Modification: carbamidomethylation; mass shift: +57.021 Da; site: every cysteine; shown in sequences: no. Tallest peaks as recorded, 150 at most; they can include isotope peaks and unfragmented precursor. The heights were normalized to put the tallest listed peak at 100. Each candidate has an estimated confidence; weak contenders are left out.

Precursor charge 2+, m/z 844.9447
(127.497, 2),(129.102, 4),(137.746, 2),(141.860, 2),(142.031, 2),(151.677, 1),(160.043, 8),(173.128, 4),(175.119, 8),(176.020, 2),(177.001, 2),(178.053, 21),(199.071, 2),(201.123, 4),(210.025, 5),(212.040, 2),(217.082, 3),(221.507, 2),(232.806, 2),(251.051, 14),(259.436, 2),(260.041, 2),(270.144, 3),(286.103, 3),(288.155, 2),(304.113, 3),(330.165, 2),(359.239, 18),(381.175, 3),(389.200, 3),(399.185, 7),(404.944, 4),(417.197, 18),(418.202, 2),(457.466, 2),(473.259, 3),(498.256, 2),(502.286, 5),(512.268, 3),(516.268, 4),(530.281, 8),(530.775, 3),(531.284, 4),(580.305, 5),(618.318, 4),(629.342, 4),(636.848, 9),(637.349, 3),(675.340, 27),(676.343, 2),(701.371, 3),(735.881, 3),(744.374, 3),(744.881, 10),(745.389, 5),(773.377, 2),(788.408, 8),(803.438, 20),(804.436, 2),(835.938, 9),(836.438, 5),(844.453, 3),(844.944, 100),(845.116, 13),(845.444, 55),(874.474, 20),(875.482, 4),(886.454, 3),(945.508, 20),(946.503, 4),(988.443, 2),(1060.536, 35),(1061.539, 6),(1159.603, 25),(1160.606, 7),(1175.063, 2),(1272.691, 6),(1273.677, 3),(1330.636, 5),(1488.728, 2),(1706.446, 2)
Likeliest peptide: LSSELVDAAKGSGDAIR
Conf.: 0.99
Monoisotopic mass: 1687.8741 Da; Explained intensity: 82%; Backbone bonds with an ion: 13 of 16; Stretches of unproven order: S12-D14, A15-I16
What each peak is: a(2) at 173.128, y(1) at 175.119, int. SE-18 at 199.071, b(2) at 201.123, int. SE at 217.082, b(3)-18 at 270.144, int. SSE-18 at 286.103, b(3) at 288.155, int. SSE at 304.113, int. SEL at 330.165, y(3) at 359.239, a(4) at 389.200, b(4)-18 at 399.185, b(4) at 417.197, b(4) iso1 at 418.202, y(10)(2+) at 473.259, a(5) at 502.286, b(5)-18 at 512.268, b(5) at 530.281, y(11)(2+) at 530.775, b(5) iso1 at 531.284, y(12)(2+) at 580.305, y(6) at 618.318, b(6) at 629.342, y(13)(2+) at 636.848, y(13)(2+) iso1 at 637.349, y(7) at 675.340, y(7) iso1 at 676.343, y(14)(2+) at 701.371, y(15)-18(2+) at 735.881, b(7) at 744.374, y(15)(2+) at 744.881, y(15)(2+) iso1 at 745.389, y(16)(2+) at 788.408, y(8) at 803.438, y(8) iso1 at 804.436, precursor-18(2+) at 835.938, precursor-18(2+) iso1 at 836.438, precursor(2+) at 844.944, precursor(2+) iso1 at 845.444, y(9) at 874.474, y(9) iso1 at 875.482, b(9) at 886.454, y(10) at 945.508, y(10) iso1 at 946.503, y(11) at 1060.536, y(11) iso1 at 1061.539, y(12) at 1159.603, y(12) iso1 at 1160.606, y(13) at 1272.691, b(14) at 1330.636

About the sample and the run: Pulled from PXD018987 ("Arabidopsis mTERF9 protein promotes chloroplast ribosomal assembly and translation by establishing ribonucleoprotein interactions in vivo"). Species of origin: Arabidopsis thaliana. Enzymatic digestion was performed using trypsin. Measurements were performed with Q Exactive as the instrument.